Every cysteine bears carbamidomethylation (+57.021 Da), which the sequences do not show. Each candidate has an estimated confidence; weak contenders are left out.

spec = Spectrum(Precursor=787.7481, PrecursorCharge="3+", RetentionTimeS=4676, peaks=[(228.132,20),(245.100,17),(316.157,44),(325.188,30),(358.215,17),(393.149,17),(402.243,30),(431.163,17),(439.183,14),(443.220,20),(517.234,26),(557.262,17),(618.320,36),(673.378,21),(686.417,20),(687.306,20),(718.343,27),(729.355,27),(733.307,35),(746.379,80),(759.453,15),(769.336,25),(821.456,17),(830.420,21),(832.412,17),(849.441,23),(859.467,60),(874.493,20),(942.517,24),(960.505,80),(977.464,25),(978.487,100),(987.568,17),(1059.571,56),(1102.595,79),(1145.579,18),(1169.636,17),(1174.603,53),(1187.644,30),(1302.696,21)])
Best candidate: LPFITNYEPVQVTLQTDQVR
Est. probability: 0.99
Modified residues: none | Molecular formula: C107H169N27O33 | Theoretical neutral mass: 2360.2376 Da | Error: -6.4 ppm | Intensity explained: 59% | Neutral mass: 2360.222 Da | Order not shown by the fragments: L1-F3, I4-Y7, P9-V10, T16-D17, Q18-R20
Peak assignments:
228.132: internal VQ
325.188: internal PVQ
358.215: b3
402.243: y3
618.320: y5
729.355: y6-NH3
746.379: y6
821.456: a7
832.412: b7-NH3
849.441: b7
859.467: y7
942.517: y8-H2O
960.505: y8
978.487: b8
1059.571: y9
1169.636: y10-H2O
1174.603: b10
1187.644: y10
1302.696: b11

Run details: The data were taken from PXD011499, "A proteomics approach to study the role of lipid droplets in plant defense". The analysed material came from Arabidopsis thaliana. Sample details: material: leaf lipid droplets. The digest was prepared with trypsin. Spectra from TripleTOF 5600.